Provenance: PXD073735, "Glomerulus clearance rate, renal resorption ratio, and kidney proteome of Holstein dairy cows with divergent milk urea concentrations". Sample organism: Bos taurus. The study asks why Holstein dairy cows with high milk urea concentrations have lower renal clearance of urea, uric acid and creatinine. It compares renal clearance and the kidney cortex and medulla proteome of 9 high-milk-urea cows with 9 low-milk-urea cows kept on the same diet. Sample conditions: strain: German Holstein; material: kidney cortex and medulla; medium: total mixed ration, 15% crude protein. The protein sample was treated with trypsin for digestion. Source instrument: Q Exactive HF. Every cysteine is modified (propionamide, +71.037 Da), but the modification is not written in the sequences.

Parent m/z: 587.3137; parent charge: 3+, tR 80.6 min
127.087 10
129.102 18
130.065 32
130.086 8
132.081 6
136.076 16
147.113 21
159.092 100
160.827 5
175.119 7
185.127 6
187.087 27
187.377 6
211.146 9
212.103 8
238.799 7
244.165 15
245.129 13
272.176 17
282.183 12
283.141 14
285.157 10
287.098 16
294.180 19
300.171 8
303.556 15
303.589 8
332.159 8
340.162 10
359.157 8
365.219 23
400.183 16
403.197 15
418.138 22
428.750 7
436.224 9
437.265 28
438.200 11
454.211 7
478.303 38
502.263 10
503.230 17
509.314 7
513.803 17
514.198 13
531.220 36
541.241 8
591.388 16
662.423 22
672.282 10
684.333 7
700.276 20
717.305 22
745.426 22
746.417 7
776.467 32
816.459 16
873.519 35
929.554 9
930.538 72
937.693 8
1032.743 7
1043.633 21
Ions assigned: 147.113 = y1+; 294.180 = y2+; 365.219 = y3+; 478.303 = y4+; 591.388 = y5+; 662.423 = y6+; 776.467 = y7+; 873.519 = y8+; 437.265 = y8++; 930.538 = y9+; 1043.633 = y10+; 418.138 = b4+; 531.220 = b5+; 717.305 = b6+; 129.102 = y1-H2O+; 130.086 = y1-NH3+; 428.750 = y8-NH3++; 513.803 = y10-NH3++; 514.198 = b5-NH3+; 700.276 = b6-NH3+; 503.230 = a5+; 185.127 = AI internal; 212.103 = PN internal; 272.176 = IW-CO internal; 283.141 = PNA internal; 285.157 = GNI internal; 287.098 = DGN internal; 300.171 = IW internal; 340.162 = GPNA internal; 400.183 = DGNI internal; 159.092 = imm(W)
Best hit: MDGNIWLGPNAILAFK (very high, 99%)
Formula: C82H126N20O21S
Theoretical neutral mass: 1758.9127 Da
Matched intensity: 67%
Backbone bonds with an ion: 12 of 15
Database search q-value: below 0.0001
Measured neutral mass: 1758.919 Da
Order not fixed by the main ion series: M1-N4